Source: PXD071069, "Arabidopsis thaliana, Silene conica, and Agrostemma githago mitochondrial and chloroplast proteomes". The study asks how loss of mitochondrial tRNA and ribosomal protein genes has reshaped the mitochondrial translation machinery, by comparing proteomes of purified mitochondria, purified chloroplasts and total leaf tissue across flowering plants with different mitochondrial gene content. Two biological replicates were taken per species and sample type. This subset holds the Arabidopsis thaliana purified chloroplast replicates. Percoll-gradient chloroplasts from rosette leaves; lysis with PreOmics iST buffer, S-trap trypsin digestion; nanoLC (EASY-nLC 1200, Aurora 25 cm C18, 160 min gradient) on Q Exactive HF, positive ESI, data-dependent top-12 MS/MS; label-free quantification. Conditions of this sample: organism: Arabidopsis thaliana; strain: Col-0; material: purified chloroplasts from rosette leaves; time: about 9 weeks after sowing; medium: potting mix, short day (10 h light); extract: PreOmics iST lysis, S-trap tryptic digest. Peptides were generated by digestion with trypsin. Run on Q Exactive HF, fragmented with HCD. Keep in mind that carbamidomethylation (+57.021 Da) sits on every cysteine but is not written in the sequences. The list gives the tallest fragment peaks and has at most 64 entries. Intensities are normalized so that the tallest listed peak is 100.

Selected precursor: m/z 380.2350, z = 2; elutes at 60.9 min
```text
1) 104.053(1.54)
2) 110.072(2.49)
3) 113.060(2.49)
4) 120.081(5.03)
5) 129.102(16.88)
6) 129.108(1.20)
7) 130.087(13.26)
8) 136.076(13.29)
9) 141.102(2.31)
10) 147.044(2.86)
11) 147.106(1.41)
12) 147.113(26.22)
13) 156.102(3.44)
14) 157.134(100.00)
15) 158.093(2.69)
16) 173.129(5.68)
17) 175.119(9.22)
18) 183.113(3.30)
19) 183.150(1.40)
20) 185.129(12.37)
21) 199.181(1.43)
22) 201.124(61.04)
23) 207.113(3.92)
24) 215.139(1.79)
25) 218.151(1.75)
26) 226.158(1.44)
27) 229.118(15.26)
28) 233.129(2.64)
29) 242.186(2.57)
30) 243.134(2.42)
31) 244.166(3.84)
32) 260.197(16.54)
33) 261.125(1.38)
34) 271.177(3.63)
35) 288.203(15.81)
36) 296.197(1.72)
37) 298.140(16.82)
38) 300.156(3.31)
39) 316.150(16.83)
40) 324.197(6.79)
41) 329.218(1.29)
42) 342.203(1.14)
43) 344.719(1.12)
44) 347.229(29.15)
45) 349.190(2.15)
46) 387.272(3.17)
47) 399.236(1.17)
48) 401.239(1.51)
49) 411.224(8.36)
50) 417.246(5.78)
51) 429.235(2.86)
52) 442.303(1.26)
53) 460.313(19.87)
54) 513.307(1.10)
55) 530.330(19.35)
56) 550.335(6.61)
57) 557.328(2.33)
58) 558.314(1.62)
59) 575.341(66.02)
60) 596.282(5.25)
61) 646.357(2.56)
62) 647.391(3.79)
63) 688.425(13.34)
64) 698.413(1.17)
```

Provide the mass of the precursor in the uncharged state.
758.455 Da, where the mass equals 2 times (m/z − 1.00728).

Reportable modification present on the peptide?
None.

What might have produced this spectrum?
1. ALDISLK	99%

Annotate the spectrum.
129.10: y1-H2O, 130.09: y1-NH3, 147.11: y1, 157.13: a2, 173.13: internal IS-CO, 183.11: internal IS-H2O, 185.13: b2, 201.12: internal IS, 229.12: internal LD, 242.19: y2-H2O, 260.20: y2, 298.14: internal DIS-H2O, 300.16: b3, 316.15: internal DIS, 329.22: y3-H2O, 342.20: internal LDI, 344.72: y6²⁺, 347.23: y3, 429.24: internal LDIS, 442.30: y4-H2O, 460.31: y4, 557.33: y5-H2O, 558.31: y5-NH3, 575.34: y5, 688.43: y6

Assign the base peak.
The ion a2 accounts for m/z 157.134: the first 2 residues (AL), charge 1+, minus CO.

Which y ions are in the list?
y1, y2, y3, y4, y5 and y6.